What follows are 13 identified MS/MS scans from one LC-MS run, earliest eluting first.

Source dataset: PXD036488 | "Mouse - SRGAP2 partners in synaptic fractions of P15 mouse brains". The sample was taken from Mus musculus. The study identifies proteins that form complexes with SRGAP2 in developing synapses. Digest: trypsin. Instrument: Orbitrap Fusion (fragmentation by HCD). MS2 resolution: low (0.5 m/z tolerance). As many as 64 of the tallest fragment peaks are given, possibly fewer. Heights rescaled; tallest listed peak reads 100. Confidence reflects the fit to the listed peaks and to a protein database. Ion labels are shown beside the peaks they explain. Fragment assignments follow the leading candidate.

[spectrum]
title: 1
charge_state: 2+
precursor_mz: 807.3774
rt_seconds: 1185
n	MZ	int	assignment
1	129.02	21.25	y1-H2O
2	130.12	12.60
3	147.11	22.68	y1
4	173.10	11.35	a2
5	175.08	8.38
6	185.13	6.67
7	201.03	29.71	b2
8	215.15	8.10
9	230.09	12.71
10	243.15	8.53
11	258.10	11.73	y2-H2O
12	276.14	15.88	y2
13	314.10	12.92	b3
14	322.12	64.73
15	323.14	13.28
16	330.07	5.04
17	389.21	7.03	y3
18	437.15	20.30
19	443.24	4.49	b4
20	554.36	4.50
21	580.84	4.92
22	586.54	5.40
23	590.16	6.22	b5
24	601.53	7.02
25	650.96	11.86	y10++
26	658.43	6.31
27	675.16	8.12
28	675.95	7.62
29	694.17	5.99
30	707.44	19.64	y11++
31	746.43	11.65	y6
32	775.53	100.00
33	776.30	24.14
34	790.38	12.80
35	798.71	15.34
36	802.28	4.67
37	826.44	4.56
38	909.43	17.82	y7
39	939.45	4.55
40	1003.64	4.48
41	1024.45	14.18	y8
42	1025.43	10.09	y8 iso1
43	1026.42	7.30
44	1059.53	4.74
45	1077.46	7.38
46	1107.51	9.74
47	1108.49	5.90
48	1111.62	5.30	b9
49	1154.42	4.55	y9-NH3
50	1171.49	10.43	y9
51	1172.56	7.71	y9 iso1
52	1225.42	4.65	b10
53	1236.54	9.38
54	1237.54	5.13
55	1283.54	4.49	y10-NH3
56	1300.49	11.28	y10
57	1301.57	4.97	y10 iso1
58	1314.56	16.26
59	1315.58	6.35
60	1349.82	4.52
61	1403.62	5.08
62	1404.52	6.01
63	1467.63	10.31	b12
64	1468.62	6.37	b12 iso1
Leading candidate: AEIEM[+15.9949]DYSRNLEK 99%
Bond coverage: 10 of 12

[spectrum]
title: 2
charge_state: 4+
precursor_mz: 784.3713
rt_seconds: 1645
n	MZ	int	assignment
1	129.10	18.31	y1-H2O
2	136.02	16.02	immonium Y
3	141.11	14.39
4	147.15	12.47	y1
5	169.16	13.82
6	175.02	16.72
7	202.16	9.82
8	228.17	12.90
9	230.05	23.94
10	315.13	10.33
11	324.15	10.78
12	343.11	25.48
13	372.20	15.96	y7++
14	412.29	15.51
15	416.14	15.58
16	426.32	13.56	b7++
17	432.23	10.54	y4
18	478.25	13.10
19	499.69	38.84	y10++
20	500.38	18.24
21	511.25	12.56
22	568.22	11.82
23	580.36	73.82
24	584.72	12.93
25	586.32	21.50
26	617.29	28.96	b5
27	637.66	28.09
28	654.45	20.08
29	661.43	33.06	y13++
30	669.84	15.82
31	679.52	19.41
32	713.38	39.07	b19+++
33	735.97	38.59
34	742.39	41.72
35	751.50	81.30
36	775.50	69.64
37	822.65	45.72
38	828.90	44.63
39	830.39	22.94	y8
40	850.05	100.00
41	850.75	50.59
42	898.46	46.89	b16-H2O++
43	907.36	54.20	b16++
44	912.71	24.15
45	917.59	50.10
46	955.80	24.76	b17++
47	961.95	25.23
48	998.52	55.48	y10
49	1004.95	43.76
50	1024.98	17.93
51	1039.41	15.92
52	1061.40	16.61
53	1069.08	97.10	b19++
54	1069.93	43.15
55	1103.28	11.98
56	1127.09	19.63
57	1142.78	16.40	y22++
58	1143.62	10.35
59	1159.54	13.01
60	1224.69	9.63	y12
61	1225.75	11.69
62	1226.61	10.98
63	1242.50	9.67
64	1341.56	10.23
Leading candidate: YPRAEPHSEDDSRDASPPEPASPTIGLDK 90%
Bond coverage: 9 of 28

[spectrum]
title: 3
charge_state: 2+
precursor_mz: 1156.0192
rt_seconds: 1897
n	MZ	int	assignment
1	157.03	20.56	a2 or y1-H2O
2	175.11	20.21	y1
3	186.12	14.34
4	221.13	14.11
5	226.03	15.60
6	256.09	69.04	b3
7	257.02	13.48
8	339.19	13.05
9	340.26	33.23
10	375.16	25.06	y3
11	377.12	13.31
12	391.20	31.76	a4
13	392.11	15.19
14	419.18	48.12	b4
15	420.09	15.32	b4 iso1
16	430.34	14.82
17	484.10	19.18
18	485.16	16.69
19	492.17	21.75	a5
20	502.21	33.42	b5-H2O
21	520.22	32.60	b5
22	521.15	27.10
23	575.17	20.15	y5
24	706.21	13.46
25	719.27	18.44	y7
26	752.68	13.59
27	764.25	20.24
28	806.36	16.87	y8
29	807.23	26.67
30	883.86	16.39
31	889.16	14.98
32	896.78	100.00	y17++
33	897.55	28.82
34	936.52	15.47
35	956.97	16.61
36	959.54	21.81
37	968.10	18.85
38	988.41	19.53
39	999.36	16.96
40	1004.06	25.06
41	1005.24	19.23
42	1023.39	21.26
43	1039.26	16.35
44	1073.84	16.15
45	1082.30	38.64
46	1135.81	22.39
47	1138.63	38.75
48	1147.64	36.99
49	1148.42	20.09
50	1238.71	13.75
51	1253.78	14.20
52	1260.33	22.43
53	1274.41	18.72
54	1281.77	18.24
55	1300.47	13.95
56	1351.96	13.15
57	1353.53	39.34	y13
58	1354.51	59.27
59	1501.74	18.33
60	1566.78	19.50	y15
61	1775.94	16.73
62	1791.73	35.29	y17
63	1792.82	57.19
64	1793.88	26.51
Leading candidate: SPAYTPQNVDSESESGSSIAER 99%
Bond coverage: 10 of 21

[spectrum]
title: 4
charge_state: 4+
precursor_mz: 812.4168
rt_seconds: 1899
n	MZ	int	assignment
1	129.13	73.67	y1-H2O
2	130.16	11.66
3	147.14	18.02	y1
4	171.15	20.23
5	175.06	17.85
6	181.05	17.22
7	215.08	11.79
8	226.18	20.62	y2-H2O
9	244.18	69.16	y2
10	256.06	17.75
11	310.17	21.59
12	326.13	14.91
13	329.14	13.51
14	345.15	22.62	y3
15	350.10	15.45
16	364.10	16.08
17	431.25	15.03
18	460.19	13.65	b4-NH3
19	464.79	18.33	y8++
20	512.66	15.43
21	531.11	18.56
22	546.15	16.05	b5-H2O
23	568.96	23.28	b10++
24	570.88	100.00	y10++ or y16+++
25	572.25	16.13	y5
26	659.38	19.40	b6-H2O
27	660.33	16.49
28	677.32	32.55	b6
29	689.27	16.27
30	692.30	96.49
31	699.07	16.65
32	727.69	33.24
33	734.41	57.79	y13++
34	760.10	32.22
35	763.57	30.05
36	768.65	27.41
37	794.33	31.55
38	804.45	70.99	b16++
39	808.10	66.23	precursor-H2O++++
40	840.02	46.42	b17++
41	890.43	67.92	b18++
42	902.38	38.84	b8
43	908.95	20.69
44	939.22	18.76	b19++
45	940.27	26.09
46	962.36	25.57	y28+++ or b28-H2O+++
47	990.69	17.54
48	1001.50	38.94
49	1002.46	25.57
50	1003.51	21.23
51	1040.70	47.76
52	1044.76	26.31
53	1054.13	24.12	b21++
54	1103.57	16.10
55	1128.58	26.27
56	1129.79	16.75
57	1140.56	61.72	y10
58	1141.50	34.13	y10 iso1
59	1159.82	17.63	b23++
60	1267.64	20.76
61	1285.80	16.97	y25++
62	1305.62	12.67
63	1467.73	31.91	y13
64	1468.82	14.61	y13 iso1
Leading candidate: KFSNSIPQPHAGNSAAATPTEPDLKDQVTPK 99%
Bond coverage: 13 of 30

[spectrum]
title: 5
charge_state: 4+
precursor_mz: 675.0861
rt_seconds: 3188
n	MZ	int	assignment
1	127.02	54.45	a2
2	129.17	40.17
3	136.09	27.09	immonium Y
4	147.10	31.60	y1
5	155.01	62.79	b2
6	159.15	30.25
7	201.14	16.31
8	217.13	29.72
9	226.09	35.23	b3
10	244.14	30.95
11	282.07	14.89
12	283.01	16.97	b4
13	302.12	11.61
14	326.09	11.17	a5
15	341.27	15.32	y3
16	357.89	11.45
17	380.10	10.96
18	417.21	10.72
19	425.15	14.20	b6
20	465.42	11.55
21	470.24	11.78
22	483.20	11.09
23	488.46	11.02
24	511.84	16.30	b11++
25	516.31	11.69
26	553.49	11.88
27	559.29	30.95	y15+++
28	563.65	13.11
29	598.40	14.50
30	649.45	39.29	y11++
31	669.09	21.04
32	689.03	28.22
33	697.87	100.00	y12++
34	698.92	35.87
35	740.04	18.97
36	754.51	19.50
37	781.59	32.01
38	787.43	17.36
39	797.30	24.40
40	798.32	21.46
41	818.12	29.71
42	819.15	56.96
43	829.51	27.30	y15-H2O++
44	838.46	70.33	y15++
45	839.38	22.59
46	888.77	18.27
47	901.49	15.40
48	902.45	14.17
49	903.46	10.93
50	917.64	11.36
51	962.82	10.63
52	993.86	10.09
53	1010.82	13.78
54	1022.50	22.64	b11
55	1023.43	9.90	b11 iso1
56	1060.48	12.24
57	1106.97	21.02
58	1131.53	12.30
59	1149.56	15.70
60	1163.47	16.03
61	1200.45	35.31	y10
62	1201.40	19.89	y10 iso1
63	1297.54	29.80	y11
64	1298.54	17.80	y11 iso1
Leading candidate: GPAGAAAFLHEPPSPPPSFDHYLGHK 99%
Bond coverage: 10 of 25

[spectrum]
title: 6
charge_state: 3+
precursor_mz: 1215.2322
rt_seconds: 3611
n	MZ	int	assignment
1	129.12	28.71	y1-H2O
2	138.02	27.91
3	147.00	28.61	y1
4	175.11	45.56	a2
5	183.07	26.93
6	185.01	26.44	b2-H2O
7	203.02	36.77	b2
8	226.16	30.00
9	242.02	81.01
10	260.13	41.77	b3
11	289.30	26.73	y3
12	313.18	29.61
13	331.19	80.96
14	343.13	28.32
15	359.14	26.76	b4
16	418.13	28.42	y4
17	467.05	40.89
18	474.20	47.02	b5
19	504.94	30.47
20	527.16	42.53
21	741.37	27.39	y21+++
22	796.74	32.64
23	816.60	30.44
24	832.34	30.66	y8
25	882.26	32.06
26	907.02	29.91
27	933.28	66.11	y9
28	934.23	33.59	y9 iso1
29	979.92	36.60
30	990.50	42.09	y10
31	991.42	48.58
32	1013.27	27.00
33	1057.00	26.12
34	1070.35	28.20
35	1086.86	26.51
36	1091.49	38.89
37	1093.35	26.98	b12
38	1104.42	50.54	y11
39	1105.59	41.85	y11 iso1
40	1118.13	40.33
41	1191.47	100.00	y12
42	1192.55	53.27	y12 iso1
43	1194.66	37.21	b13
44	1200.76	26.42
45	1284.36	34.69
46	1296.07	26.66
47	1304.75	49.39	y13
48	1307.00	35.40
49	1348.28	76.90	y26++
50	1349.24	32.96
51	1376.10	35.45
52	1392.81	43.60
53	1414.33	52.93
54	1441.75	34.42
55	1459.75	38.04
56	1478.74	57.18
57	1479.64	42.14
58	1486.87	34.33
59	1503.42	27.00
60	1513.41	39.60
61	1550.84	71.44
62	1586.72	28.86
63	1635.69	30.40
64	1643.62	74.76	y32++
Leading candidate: TTGVDAGSEMGSTDILEKETTESLSNGTNSNVEAAK 90%
Bond coverage: 17 of 35

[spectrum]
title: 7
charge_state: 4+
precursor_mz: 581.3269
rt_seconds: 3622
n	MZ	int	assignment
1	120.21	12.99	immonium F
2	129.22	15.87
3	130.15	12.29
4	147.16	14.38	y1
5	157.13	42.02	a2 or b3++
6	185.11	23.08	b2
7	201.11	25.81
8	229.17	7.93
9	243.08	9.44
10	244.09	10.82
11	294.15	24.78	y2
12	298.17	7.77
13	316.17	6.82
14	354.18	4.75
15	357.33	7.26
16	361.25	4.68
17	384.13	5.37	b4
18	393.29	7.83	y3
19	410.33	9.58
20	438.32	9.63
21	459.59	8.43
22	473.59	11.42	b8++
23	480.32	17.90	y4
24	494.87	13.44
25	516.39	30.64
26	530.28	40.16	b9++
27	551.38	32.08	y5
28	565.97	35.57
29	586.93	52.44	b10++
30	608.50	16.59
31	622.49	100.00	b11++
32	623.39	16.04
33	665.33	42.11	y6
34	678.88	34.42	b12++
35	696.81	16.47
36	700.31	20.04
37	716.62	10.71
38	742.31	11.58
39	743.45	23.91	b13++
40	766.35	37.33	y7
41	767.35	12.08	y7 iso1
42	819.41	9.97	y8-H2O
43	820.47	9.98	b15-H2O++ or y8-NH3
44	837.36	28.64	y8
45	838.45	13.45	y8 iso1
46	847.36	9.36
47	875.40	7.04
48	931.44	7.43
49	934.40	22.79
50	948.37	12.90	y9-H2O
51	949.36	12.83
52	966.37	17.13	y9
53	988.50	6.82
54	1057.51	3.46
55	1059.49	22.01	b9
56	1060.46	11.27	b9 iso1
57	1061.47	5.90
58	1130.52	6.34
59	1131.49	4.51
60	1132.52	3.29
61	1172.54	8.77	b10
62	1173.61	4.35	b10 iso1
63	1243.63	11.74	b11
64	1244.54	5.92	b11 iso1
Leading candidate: AIKARNEYLLALEATNASVFK 99%
Bond coverage: 15 of 20

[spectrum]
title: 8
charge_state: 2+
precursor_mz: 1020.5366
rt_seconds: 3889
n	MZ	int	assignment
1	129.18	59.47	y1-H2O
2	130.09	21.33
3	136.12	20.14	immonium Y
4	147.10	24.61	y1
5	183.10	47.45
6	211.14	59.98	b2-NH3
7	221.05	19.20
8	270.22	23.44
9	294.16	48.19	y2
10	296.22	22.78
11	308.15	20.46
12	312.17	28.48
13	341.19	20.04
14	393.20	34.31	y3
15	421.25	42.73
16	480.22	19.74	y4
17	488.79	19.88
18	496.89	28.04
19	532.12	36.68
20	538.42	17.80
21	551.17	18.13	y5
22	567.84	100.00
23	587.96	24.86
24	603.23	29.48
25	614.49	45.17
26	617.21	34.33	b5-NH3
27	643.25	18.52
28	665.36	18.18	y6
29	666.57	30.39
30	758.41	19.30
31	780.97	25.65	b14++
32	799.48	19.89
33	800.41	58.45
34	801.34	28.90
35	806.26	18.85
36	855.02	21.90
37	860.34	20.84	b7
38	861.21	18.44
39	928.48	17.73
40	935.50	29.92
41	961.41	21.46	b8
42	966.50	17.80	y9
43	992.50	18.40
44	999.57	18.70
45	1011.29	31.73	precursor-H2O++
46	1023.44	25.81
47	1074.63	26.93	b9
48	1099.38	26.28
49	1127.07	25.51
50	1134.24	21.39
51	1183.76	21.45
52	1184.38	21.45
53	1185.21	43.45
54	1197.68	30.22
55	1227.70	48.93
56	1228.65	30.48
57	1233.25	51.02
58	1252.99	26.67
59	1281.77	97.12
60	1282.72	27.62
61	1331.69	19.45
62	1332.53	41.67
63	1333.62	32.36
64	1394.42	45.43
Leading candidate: ARNEYLLTLEATNASVFK 90%
Bond coverage: 9 of 17

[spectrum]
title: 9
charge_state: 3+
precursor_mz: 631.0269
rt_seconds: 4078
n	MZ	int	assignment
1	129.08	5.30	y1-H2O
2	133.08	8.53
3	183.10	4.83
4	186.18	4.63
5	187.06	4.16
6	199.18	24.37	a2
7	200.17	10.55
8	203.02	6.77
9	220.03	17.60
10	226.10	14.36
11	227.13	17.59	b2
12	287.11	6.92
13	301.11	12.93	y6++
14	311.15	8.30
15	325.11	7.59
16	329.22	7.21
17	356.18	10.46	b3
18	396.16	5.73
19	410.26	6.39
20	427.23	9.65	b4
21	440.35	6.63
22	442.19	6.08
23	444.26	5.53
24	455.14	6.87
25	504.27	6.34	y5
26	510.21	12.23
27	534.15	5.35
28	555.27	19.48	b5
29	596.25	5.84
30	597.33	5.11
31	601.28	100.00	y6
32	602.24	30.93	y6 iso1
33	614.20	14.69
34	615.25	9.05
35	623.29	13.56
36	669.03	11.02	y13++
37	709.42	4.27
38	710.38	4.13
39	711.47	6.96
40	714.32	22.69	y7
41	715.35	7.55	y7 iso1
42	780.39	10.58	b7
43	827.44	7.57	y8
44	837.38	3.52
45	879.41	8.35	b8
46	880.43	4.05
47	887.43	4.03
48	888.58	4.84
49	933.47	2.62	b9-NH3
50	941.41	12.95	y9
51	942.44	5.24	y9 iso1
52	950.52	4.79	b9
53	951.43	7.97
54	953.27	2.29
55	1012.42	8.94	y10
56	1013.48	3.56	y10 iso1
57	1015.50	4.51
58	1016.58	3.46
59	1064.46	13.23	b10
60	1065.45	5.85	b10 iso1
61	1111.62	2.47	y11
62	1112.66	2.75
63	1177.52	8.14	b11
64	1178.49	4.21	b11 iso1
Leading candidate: LLEAQPQVANLLPSAAQK 99%
Bond coverage: 11 of 17

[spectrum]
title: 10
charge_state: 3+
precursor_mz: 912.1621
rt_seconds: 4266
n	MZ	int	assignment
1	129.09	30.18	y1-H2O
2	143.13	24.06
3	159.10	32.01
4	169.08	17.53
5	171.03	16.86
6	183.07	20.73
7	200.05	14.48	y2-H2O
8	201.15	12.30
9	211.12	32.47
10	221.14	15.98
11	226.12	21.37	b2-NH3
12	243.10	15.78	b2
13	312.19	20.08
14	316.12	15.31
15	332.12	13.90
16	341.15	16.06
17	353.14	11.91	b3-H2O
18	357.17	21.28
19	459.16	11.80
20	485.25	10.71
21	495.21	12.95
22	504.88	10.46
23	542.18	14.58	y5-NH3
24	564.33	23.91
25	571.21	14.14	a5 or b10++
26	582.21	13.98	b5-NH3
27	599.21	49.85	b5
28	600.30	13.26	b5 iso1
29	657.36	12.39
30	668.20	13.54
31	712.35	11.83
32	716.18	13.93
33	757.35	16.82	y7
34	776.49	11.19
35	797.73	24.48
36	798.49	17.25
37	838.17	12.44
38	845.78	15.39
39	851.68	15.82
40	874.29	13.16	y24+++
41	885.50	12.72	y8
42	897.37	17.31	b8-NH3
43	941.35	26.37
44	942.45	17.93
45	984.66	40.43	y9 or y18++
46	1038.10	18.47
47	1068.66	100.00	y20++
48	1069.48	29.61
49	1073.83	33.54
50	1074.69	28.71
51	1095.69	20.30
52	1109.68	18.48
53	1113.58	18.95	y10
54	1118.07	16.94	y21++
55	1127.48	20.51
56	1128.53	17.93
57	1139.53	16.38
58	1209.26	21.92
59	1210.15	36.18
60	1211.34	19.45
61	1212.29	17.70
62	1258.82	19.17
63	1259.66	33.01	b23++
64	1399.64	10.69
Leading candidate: NKQEVPAFPEPDVAVEVKTPLDLAK 90%
Bond coverage: 8 of 24

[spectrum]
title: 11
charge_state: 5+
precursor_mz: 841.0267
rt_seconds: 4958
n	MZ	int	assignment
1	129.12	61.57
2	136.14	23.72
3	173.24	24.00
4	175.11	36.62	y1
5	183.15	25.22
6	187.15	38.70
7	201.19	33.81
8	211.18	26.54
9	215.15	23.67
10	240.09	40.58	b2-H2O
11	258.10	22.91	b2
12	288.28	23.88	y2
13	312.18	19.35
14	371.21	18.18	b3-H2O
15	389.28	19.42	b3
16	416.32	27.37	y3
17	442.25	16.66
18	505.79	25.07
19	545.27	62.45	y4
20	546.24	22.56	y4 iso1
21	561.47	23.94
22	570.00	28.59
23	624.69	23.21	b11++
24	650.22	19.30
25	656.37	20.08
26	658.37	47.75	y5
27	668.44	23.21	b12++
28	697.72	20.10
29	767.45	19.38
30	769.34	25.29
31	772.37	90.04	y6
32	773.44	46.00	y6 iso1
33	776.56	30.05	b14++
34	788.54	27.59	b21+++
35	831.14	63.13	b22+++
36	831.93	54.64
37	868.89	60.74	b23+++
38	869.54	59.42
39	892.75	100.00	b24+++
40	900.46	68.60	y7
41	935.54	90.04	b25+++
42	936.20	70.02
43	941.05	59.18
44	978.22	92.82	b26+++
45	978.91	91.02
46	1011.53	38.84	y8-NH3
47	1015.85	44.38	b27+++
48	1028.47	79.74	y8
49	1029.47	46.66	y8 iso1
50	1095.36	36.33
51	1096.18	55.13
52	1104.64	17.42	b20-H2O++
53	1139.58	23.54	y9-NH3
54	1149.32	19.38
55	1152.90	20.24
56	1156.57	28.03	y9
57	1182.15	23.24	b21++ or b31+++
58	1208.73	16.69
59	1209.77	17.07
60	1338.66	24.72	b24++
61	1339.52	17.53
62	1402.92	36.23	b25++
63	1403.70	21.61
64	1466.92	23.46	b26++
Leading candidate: KEMPTPQLSHVSESVNNSIFHQIAEQLQQQNLEQLR 99%
Bond coverage: 20 of 35

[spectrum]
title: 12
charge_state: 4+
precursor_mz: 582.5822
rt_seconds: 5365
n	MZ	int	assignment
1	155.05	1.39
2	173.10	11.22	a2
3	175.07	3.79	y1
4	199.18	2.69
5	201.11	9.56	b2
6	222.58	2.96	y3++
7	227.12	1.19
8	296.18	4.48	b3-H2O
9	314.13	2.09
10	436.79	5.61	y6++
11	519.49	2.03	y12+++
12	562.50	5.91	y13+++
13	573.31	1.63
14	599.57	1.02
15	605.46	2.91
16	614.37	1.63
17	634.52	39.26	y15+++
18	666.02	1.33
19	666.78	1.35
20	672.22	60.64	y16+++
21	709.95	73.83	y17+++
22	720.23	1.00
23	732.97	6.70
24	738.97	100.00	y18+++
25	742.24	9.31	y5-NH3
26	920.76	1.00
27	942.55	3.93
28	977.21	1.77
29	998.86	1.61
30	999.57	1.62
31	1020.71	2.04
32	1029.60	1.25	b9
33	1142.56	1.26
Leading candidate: LSILSEERTALLELWELRR 99%
Bond coverage: 10 of 18

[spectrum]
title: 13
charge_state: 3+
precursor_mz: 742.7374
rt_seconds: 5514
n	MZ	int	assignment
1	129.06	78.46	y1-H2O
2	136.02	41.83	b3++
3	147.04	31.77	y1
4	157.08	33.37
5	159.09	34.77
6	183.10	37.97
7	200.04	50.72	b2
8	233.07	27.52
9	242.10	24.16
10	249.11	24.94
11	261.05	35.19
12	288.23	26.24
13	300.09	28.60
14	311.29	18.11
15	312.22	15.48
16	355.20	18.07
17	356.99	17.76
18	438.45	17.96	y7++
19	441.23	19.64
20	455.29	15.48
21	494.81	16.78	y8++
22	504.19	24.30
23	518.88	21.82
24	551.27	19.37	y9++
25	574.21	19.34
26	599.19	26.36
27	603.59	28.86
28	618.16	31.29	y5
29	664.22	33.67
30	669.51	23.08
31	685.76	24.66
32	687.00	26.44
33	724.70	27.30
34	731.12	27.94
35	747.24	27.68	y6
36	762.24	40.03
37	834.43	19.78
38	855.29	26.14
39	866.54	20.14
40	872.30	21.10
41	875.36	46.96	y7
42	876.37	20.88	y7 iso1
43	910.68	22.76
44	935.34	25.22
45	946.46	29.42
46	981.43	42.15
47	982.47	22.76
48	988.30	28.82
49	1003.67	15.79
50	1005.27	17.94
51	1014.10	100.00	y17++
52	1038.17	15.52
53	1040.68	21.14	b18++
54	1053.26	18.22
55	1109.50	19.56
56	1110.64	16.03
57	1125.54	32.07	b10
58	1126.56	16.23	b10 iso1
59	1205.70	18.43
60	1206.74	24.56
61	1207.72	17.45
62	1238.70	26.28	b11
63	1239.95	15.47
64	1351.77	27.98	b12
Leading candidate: AQAEVDRLLEILKEVENEK 90%
Bond coverage: 8 of 18